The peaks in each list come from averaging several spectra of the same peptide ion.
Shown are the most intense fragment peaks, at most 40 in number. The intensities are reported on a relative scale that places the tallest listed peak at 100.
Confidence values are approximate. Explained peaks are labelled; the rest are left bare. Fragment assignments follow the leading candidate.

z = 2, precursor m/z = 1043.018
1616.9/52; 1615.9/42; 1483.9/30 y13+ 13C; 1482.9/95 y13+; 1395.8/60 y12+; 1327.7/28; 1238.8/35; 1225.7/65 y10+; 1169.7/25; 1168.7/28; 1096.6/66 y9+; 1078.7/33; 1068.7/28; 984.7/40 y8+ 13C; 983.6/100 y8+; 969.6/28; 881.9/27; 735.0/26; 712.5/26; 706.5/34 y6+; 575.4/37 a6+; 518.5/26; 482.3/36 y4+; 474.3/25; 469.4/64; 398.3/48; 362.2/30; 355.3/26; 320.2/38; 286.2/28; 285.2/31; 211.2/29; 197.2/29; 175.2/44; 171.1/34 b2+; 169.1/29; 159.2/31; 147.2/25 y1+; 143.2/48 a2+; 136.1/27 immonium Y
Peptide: AVFDGLSGLEIYNSHFTSK [99%]
Cleavages seen: 9 of 18

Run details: The specimen is from Zea mays. Fragmentation = HCD. Fragment m/z values are accurate only to about 0.5.